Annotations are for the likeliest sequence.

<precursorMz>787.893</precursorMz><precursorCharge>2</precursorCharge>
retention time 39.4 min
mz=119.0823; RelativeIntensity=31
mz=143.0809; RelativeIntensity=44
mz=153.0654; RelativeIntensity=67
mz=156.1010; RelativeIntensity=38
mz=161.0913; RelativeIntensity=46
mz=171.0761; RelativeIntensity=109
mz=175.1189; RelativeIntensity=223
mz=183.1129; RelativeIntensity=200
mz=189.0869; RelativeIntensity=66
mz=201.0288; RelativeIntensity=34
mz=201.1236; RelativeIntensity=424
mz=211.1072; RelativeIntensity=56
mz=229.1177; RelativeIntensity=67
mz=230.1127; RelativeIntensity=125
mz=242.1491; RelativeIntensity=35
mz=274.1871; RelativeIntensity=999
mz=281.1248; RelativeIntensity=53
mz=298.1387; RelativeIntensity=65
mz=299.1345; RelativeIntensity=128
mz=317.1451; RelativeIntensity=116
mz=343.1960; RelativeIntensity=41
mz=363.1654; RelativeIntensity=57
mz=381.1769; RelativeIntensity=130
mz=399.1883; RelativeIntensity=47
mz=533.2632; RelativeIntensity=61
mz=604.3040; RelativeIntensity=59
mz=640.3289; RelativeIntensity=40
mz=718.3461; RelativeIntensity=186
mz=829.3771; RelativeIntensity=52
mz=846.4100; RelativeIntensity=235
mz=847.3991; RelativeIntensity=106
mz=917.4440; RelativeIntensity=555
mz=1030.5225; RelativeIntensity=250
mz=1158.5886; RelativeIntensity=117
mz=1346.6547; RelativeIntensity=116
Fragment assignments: 161.0913 (internal ST-CO) | 171.0761 (internal ST-H2O) | 175.1189 (y1+) | 189.0869 (internal ST) | 201.1236 (a2+) | 211.1072 (b2-H2O+) | 229.1177 (b2+) | 230.1127 (internal TQ) | 242.1491 (internal QL) | 274.1871 (y2+) | 298.1387 (b3-H2O+) | 299.1345 (internal STQ-H2O) | 317.1451 (internal STQ) | 343.1960 (internal TQL) | 399.1883 (b4-H2O+) | 533.2632 (y5+) | 604.3040 (y6+) | 640.3289 (b6-H2O+) | 718.3461 (y7+) | 829.3771 (y8-NH3+) | 846.4100 (y8+) | 917.4440 (y9+) | 1030.5225 (y10+) | 1158.5886 (y11+) | 1346.6547 (y13+)
Proposed peptide: EVSTQLAQNASGDVR
Reliability: secure
PTMs: none | Calculated mass: 1573.7696 Da | Backbone bonds with an ion: 10 of 14 | Precursor neutral mass: 1573.771 Da | Residues the ladder does not order: E1-V2, S3-T4, S11-D13

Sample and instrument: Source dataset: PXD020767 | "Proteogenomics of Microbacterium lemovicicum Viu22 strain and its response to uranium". The sample comes from Microbacterium sp. LEw-1055. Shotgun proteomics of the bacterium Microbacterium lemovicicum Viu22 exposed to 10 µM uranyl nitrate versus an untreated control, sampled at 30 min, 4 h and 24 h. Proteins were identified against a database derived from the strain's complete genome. Conditions of this sample: strain: Viu22. Proteolysis: trypsin. Spectra from Q Exactive HF.